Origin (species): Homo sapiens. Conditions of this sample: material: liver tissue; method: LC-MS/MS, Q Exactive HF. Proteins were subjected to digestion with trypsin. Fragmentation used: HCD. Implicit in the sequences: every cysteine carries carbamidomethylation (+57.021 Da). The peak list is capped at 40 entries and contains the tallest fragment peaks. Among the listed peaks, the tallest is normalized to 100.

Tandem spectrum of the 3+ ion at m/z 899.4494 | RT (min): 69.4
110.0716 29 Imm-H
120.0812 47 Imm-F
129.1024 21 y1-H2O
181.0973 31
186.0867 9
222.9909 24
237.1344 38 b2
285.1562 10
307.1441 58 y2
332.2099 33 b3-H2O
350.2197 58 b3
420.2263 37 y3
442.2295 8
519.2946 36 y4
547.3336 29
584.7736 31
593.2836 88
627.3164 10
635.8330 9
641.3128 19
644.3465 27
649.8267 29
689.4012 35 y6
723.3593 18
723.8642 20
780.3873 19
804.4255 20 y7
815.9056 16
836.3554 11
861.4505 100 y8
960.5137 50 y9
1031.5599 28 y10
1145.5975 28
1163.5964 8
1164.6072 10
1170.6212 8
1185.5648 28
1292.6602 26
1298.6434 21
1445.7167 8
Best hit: HVIPMNPNTDDLFK[+43.0058]AVGDGIVLCK
How sure: probable, 90%
Modifications: carbamylation on K14
Mass error: -7.3 ppm
Intensity explained: 52%
Source protein: Plastin-3 (PLS3, P13797)
Neutral mass: 2695.326 Da